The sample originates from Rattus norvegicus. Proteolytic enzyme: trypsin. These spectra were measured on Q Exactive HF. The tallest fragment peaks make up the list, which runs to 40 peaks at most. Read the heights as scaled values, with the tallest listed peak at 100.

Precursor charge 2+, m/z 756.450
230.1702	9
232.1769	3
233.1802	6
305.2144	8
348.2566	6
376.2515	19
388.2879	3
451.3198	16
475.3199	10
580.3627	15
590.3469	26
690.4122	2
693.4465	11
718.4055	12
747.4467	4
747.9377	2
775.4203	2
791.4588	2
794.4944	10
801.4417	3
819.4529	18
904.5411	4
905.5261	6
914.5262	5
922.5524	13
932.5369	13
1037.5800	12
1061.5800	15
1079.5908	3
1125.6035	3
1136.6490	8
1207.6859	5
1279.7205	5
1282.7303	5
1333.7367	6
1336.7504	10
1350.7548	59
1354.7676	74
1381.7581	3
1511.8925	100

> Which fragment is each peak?
451.3198 [y1 +K(tmtpro)], 580.3627 [y2 +E], 693.4465 [y3 +I], 794.4944 [y4 +T], 922.5524 [y5 +Q], 1037.5800 [y6 +D], 1136.6490 [y7 +V], 376.2515 [b1 +(tmtpro)-A], 475.3199 [b2 +V], 590.3469 [b3 +D], 718.4055 [b4 +Q], 819.4529 [b5 +T], 932.5369 [b6 +I], 1061.5800 [b7 +E], 904.5411 [y5-H2O], 905.5261 [y5-NH3], 801.4417 [b5-H2O], 914.5262 [b6-H2O], 348.2566 [a1], 690.4122 [a4], 791.4588 [a5], 747.4467 [parent-H2O 2+], 747.9377 [parent-NH3 2+], 1511.8925 [parent], 305.2144 [whole tag]

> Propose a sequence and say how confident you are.
(tmtpro)-AVDQTIEK(tmtpro)
Confidence: confident
Alternatives: none

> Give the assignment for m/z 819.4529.
You are looking at b5 at m/z 819.4529, which corresponds to the first 5 residues (AVDQT), charge 1+.

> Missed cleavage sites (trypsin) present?
No site was missed.

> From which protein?
Lysosome membrane protein 2 (Scarb2, P27615), residues 32 to 39.